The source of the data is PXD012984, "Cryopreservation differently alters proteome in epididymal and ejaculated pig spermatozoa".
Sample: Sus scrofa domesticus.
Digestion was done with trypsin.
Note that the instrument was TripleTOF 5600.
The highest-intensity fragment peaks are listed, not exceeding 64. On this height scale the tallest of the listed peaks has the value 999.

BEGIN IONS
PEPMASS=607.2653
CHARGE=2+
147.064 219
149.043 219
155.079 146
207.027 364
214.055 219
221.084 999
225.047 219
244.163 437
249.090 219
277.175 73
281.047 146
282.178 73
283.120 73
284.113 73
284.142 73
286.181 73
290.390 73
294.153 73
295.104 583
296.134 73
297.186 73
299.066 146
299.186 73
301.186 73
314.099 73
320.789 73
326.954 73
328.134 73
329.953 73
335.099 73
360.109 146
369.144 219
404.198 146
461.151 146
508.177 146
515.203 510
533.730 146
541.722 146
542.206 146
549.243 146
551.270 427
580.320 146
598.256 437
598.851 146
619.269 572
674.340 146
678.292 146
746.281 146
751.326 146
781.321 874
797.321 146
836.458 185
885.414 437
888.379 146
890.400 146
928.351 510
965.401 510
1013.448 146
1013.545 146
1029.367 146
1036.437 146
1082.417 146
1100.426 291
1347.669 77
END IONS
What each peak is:
y2	244.163
y3	404.198
y4	551.270
y6	781.321
y7	928.351
y8^2+	515.203
y9	1100.426
b3	286.181
y8-64	965.401
y9-64	1036.437
y9-18	1082.417
y9-18^2+	541.722
y9-17^2+	542.206
prec-18^2+	598.256
Leading candidate: LATM(+15.99)DDFC(+57.02)PK
Est. probability: 0.99
Mods: oxidation on M4 and carbamidomethylation on C8
Elemental formula: C51H80N12O18S2
Calculated monoisotopic mass: 1212.5155 Da
Mass error: +0.5 ppm
Precursor neutral mass: 1212.516 Da